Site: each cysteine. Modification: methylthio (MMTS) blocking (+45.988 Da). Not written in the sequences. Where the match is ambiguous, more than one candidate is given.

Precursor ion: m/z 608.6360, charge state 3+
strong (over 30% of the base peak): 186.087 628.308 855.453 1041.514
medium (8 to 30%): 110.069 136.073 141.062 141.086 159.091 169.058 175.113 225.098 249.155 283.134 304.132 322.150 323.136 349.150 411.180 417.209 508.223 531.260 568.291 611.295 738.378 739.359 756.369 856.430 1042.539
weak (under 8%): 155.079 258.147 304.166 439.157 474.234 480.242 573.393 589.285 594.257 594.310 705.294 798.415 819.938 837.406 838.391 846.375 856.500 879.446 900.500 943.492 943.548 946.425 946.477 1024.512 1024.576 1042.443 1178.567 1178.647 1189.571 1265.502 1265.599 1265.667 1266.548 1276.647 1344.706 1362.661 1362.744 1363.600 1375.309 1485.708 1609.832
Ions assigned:
110.069: imm H
136.073: imm Y
155.079: int. PG
159.091: imm W
169.058: b2-NH3
175.113: y1
186.087: b2
225.098: int. SH
283.134: int. QPG
322.150: int. PSH
349.150: b3
411.180: int. SHW
474.234: y4
508.223: int. PSHW
531.260: y5
611.295: y6-NH3
628.308: y6
738.378: y13^2
739.359: y7-NH3
756.369: y7
838.391: y8-NH3
855.453: y8
1024.512: y9-NH3
1041.514: y9
1178.567: y10
1265.599: y11
1362.661: y12
Leading candidate: ANYIPSHWVQPGQGNR (secure)
Modified residues: none
Elemental formula: C81H118N26O23
Theoretical neutral mass: 1822.8863 Da
Share of listed intensity explained: 69%
Backbone bonds with an ion: 12 of 15
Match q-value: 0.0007
Species: Corchorus olitorius
Precursor neutral mass: 1822.886 Da

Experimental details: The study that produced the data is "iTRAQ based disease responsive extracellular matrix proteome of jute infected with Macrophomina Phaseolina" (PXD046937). The sample was obtained from Corchorus olitorius. The study asks how the extracellular matrix (cell wall) proteome of jute seedlings changes over time after infection with the stem rot fungus Macrophomina phaseolina. An uninfected control and samples taken at 24, 48 and 96 hours post infection were labelled with iTRAQ 4-plex, pooled, split by SCX into eight fractions and analysed by LC-MS/MS, with four biological replicates described. Experimental condition: run type: fraction series; material: seedling extracellular matrix; extract: CaCl2-extracted cell wall proteins; itraq mix: uninfected control (114), Macrophomina phaseolina infected 24 h (115), 48 h (116), 96 h (117); fraction: SCX fraction 8. The proteins had been digested by trypsin. The instrument in this experiment was TripleTOF 6600.